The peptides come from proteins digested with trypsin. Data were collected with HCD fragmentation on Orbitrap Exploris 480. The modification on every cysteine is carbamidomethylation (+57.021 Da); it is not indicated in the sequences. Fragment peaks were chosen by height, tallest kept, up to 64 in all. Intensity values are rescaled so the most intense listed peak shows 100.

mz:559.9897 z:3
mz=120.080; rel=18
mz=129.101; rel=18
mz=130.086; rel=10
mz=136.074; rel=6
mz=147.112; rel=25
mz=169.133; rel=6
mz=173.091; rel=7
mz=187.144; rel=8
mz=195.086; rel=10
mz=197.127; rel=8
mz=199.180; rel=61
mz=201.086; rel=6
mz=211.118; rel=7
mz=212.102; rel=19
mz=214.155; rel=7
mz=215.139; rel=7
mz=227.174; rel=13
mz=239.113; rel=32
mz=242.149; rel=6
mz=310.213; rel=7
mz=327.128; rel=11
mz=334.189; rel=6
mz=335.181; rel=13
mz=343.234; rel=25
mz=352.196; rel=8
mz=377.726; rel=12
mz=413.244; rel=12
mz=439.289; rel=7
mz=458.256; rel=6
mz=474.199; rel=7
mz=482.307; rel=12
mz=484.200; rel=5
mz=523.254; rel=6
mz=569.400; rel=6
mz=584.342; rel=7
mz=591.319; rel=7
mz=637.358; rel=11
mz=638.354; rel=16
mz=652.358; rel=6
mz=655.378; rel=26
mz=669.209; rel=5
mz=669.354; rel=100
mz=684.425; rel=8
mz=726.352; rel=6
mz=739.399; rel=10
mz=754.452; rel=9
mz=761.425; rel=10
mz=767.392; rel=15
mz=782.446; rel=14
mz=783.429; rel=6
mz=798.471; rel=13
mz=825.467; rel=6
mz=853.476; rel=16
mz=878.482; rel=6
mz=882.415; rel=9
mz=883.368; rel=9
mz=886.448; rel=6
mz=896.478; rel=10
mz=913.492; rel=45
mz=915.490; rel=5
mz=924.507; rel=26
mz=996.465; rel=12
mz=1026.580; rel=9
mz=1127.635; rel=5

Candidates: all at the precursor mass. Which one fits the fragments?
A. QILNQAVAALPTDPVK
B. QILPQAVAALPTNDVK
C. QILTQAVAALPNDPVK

Candidate C. Looking at matched b and y ions, we get 4 for A, 2 for B and 13 for C.

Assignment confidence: 0.99
Assignments: y1-18 = 129.10 | y1-17 = 130.09 | y1 = 147.11 | a2 = 214.16 | b2 = 242.15 | internal-PND = 327.13 | y6^2 = 335.18 | y3 = 343.23 | y4 = 458.26 | b5 = 584.34 | b6-18 = 637.36 | b6-17 = 638.35 | b6 = 655.38 | y6 = 669.35 | b7 = 754.45 | y7 = 782.45 | b8 = 825.47 | y8 = 853.48 | y9 = 924.51